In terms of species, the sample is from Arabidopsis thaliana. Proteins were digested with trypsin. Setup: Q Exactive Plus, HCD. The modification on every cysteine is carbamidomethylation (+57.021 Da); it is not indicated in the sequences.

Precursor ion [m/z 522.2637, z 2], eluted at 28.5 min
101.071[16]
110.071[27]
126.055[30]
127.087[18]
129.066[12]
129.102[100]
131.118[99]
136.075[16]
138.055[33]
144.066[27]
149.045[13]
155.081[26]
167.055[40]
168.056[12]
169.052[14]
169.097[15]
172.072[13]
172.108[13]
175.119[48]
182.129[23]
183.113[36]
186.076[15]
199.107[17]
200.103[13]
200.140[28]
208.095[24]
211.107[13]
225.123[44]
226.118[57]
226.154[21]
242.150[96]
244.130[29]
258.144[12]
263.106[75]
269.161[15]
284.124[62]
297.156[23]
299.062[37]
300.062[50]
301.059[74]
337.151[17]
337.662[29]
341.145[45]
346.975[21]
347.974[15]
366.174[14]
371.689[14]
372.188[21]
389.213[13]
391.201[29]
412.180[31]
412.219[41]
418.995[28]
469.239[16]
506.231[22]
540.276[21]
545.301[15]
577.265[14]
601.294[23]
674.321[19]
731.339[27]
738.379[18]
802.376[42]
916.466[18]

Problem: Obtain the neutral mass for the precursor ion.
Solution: Subtract 1.00728 from the m/z and multiply the result by 2: 1042.513 Da.

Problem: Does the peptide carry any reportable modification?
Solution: Yes (oxidation on M10).

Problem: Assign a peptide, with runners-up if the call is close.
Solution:
1. IQAGPADKPM[Oxidation]	98%

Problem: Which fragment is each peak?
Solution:
101.071,Q immonium
199.107,y2-CH4SO
225.123,b2-NH3
226.118,int(AGP)
242.150,b2
263.106,y2
284.124,int(PAD)
297.156,int(AGPA)
337.662,y6++
341.145,int(GPAD)
366.174,y7++
391.201,y3
412.219,int(PADK)
506.231,y4
577.265,y5
674.321,y6
731.339,y7
738.379,y8-CH4SO
802.376,y8

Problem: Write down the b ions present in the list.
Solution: b2.

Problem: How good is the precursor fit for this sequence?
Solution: The calculated value is m/z 522.2631, and the resulting error is +1.1 ppm.

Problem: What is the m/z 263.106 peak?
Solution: The peak at m/z 263.106 belongs to y2, i.e. the last 2 residues (PM), charge 1+.